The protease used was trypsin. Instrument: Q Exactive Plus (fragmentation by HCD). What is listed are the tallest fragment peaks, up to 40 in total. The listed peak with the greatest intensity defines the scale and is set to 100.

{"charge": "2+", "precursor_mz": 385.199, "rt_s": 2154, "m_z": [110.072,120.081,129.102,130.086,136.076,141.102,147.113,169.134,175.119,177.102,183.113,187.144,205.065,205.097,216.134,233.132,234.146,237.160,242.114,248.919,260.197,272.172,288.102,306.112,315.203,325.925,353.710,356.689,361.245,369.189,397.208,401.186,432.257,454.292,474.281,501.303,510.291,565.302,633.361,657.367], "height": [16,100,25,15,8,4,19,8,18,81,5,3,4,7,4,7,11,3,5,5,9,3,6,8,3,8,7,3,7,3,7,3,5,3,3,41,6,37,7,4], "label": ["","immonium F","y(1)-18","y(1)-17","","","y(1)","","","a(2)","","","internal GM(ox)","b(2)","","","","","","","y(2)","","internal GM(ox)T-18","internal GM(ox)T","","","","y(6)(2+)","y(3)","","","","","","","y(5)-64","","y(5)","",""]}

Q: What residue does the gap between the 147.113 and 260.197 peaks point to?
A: The two peaks differ by 113.084; this matches leucine or isoleucine (L/I), residue mass 113.084.

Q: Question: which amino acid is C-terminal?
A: Lysine, written K.

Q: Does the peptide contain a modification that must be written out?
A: Yep: oxidation on M4.

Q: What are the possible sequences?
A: GFGM(ox)TLK, high, 99%

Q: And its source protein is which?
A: Cap-specific mRNA (nucleoside-2'-O-)-methyltransferase 1 (CMTR1, Q8N1G2), residues 297 to 303.

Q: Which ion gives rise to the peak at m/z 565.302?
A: m/z 565.302 is identified as y(5), representing the last 5 residues (GMTLK), charge 1+.